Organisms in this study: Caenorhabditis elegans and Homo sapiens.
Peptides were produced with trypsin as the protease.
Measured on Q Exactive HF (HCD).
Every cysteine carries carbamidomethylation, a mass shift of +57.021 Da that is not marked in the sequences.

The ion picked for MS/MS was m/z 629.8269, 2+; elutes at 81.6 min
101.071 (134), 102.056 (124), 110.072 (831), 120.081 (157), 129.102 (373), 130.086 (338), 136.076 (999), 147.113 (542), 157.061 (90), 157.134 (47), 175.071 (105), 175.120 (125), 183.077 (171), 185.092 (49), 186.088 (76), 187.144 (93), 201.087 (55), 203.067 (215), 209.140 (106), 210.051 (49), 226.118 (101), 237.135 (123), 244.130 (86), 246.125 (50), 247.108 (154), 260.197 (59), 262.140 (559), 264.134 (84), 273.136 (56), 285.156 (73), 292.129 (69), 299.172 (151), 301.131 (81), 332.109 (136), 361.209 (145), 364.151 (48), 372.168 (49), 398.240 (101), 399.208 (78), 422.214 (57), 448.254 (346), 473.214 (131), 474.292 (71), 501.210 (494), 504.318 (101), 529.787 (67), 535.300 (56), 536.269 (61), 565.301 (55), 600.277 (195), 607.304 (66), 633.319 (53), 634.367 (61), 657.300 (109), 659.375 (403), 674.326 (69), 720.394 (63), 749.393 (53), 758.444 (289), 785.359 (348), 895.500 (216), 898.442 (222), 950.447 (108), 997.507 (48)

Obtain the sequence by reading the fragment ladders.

Precursor m/z = 629.8269, charge = 2+, neutral mass = 1257.639 Da.

y ions, from the C-terminus, starting at water plus a proton (19.018):
y1 147.113: +128.095 = K
y2 262.140: +115.027 = D
y3 361.209: +99.069 = V
y4 474.292: +113.083 = L/I
y6 659.375: +185.083 = a gap consistent with A + N, or G + Q
y7 758.444: +99.069 = V
y8 895.500: +137.056 = H
Between the last y ion and the whole peptide (MH+): 363.15 = an unread stretch

The b ladder begins at 1.007 (a proton) and is read from the N-terminus:
b2 201.087: +200.080 = a gap consistent with A + E
b3 364.151: +163.064 = Y
b4 501.210: +137.059 = H
b5 600.277: +99.067 = V
b6 657.300: +57.023 = G
b7 785.359: +128.059 = Q
b8 898.442: +113.083 = L/I
b9 997.507: +99.065 = V
Interval from the last b ion to the full peptide (MH+ less H2O): 243.13 = a gap consistent with D + K, or R + S

Reading, N- to C-terminus: {200.080}YHVGQLVDK (unresolved stretches are given as masses). Any L could be I.

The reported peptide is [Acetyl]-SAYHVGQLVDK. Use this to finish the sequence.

- [Acetyl]-SA: calculated 200.080, observed 200.080
Its calculated mass is 1257.635 Da, and the precursor gives 1257.639.

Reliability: 0.99
Fragment annotation: 136.076 [immonium Y] | 110.072 [immonium H] | 262.140 [y2] | 147.113 [y1] | 501.210 [b4] | 659.375 [y6] | 129.102 [y1-H2O] | 785.359 [b7] | 448.254 [y8++] | 130.086 [y1-NH3] | 758.444 [y7] | 898.442 [b8] | 895.500 [y8] | 600.277 [b5] | 183.077 [b2-H2O] | 299.172 [internal GQL] | 361.209 [y3] | 101.071 [immonium Q] | 473.214 [a4] | 102.056 [a1] | 237.135 [internal HV] | 657.300 [b6] | 209.140 [internal HV-CO] | 398.240 [internal VGQL] | 244.130 [y2-H2O] | 301.131 [internal YH] | 186.088 [internal GQ] | 285.156 [internal VGQ] | 474.292 [y4] | 529.787 [y9++] | 422.214 [internal HVGQ] | 273.136 [internal YH-CO] | 565.301 [y10++] | 201.087 [b2] | 372.168 [internal AYH] | 364.151 [b3] | 997.507 [b9]